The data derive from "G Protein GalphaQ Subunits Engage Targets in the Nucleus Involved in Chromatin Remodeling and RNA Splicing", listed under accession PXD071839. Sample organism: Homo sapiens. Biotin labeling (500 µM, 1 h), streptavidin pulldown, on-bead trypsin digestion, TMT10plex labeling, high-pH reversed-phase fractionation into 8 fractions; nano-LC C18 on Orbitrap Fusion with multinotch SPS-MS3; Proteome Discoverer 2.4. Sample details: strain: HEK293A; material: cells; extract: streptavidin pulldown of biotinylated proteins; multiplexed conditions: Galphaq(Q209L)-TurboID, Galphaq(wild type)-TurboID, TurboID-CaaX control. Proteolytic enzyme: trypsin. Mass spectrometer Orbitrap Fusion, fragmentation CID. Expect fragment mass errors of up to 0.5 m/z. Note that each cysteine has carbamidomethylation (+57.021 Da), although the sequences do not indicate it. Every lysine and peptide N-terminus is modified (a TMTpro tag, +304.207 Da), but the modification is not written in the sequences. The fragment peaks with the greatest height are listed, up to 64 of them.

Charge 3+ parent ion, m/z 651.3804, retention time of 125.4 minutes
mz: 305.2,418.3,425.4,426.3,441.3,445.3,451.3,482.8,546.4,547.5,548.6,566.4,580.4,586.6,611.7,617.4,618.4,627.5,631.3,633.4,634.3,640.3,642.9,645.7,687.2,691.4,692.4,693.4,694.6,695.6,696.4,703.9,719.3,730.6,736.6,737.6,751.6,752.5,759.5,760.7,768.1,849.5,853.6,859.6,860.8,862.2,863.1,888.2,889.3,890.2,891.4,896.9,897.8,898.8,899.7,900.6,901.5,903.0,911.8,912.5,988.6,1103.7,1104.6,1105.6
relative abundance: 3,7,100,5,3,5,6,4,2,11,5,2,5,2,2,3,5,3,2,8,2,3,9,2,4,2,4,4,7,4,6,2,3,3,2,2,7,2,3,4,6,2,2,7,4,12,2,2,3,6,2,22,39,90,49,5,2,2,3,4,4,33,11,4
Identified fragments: y1 +K = 451.3 | y2 +E = 580.4 | y3 +R = 736.6 | y4 +L = 849.5 | y4²⁺ = 425.4 | y5²⁺ +D = 482.8 | y6²⁺ +E = 547.5 | y9²⁺ +ALE = 703.9 | y10²⁺ +Q = 768.1 | b1 +I = 418.3 | b2 +Q = 546.4 | b3 +A = 617.4 | b4 +L = 730.6 | b5 +E = 859.6 | b6 +E = 988.6 | b7 +D = 1103.7 | b10²⁺ +LRE = 751.6 | b5 13C = 860.8 | b7 13C = 1104.6
Top hit: IQALEEDLREK
How sure: 0.99
Formula: C73[13C]14H148N18[15N]4O27; Monoisotopic mass: 1951.1235 Da; Precursor mass error: -2.1 ppm; Explained intensity: 38%; Bonds covered: 10 of 10; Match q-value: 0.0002; Organism: Homo sapiens; Measured neutral mass: 1951.119 Da; Order not shown by the fragments: none